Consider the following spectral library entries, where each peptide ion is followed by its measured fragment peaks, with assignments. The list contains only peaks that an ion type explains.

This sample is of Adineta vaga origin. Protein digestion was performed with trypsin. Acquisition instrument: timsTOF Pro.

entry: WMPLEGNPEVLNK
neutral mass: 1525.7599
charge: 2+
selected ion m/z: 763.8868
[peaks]
	Masse 244.131, Int. 30 "y2-NH3"
	Masse 261.157, Int. 32 "y2"
	Masse 290.134, Int. 166 "a2"
	Masse 318.127, Int. 91 "b2"
	Masse 473.308, Int. 86 "y4"
	Masse 511.252, Int. 67 "internal PLEGN"
	Masse 596.818, Int. 46 "y11-NH3²⁺"
	Masse 605.328, Int. 999 "y11²⁺"
	Masse 670.847, Int. 68 "y12²⁺"
	Masse 699.402, Int. 230 "y6"
	Masse 755.369, Int. 43 "precursor-NH3²⁺"
	Masse 813.439, Int. 32 "y7"
	Masse 870.470, Int. 264 "y8"
	Masse 982.491, Int. 42 "y9-NH3"
	Masse 999.508, Int. 236 "y9"
	Masse 1112.596, Int. 57 "y10"
	Masse 1209.645, Int. 275 "y11"
How sure: 99%